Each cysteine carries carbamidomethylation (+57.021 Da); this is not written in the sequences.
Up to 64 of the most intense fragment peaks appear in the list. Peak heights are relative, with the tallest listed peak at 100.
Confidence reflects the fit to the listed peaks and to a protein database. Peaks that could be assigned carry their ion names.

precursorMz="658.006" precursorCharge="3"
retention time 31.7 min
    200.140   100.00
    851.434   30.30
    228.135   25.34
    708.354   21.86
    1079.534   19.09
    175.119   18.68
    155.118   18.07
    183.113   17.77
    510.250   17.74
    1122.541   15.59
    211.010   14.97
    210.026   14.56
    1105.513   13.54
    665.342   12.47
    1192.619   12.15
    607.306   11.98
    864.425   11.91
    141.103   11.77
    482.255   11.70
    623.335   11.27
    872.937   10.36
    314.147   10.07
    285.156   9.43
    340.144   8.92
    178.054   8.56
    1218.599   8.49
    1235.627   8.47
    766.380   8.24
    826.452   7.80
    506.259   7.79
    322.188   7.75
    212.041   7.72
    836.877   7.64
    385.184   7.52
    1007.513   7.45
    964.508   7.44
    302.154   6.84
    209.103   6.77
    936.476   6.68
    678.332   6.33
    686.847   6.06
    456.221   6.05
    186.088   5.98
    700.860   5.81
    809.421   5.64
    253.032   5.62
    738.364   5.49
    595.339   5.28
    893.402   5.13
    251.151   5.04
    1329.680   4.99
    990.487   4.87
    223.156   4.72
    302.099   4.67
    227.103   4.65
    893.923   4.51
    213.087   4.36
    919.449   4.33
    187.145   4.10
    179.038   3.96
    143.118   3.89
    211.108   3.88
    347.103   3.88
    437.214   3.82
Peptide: not identified
Measured neutral mass: 1970.996 Da

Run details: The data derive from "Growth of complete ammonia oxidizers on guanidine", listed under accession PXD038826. The sample is from Candidatus Nitrospira inopinata. Cleaved with trypsin. Instrument = Q Exactive HF; fragmentation = HCD.